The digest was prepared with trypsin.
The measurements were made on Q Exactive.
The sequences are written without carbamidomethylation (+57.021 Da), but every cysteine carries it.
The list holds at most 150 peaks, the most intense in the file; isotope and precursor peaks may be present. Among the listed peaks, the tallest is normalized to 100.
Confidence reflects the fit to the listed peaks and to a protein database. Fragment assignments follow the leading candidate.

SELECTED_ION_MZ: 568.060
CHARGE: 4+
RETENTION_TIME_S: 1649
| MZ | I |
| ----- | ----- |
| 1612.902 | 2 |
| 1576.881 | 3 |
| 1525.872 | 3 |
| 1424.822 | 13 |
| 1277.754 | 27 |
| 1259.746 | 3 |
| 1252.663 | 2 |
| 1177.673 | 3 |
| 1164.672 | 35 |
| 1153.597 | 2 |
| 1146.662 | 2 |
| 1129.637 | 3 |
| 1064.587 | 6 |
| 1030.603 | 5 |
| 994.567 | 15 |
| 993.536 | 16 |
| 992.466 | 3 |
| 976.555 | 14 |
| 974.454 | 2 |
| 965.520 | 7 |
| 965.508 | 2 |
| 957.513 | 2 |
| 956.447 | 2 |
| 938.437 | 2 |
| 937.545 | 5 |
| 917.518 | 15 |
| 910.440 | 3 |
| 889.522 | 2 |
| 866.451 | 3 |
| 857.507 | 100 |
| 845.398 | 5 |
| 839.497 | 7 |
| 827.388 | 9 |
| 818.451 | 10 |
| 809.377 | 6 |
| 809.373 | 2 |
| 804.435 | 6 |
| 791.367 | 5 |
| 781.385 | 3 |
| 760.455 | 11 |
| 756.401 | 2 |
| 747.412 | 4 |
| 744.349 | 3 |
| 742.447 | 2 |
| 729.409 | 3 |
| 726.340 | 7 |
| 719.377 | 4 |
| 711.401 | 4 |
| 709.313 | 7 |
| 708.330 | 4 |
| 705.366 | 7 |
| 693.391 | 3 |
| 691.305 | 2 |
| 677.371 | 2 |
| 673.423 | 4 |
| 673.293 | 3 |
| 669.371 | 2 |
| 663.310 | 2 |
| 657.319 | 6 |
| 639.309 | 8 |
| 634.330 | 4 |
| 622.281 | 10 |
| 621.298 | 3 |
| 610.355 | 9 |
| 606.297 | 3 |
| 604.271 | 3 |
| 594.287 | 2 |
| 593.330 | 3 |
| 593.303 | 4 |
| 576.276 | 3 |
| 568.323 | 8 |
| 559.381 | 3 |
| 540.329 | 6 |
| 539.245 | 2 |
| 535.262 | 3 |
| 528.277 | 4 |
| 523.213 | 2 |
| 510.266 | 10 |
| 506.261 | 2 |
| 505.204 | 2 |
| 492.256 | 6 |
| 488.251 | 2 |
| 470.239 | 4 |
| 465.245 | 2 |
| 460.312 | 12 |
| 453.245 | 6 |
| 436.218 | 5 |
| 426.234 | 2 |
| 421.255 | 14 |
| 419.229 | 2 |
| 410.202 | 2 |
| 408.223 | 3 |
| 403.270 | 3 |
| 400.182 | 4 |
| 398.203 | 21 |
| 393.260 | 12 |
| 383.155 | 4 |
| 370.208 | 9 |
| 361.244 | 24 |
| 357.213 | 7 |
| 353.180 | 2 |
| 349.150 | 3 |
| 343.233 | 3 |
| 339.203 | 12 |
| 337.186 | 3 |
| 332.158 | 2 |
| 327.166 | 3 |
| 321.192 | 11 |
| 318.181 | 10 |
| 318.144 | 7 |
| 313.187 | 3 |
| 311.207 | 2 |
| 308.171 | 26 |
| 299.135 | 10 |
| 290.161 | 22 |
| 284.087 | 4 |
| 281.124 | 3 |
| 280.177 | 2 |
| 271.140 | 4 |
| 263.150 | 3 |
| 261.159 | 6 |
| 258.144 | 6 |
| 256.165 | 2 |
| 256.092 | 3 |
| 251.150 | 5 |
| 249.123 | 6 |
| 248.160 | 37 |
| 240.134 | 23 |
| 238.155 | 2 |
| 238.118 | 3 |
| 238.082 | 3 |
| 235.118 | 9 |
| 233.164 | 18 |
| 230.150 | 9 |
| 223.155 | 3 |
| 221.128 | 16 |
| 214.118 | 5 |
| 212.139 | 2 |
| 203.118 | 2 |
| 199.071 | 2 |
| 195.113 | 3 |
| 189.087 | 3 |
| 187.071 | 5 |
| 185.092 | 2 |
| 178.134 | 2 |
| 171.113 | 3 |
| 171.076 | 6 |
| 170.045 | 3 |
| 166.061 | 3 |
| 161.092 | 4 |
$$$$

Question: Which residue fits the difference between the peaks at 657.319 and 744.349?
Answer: Gap 87.030: serine (S), residue mass 87.032.

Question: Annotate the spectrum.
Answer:
248.160  y2
361.244  y3
460.312  y4
559.381  y5
673.423  y6
760.455  y7
857.507  y8
994.567  y9
1164.672  y11
1277.754  y12
1424.822  y13
1525.872  y14
1612.902  y15
258.144  b2
357.213  b3
528.277  b5
657.319  b6
744.349  b7
845.398  b8
992.466  b9
343.233  y3-H2O
742.447  y7-H2O
839.497  y8-H2O
976.555  y9-H2O
1146.662  y11-H2O
1259.746  y12-H2O
240.134  b2-H2O
339.203  b3-H2O
453.245  b4-H2O
510.266  b5-H2O
639.309  b6-H2O
726.340  b7-H2O
827.388  b8-H2O
974.454  b9-H2O
230.150  a2
161.092  int. ST-CO
171.076  int. ST-H2O
171.113  int. IG
185.092  int. PS
187.071  int. GE
189.087  int. ST
214.118  int. VN
221.128  int. TF-CO
223.155  int. IH-CO
233.164  int. FI-CO
235.118  int. HP
249.123  int. TF
251.150  int. IH
261.159  int. FI
271.140  int. VNG
281.124  int. PSN-H2O
299.135  int. PSN
308.171  int. GIH
313.187  int. NVV
318.181  int. FIG
398.203  int. PSNV
400.182  int. VNGE
419.229  int. TFIG
421.255  int. IGIH
610.355  int. PSNVVL

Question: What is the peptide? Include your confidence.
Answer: EKVNGESTFIGIHPSNVVLTK - secure

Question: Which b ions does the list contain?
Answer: b2, b3, b5, b6, b7, b8 and b9.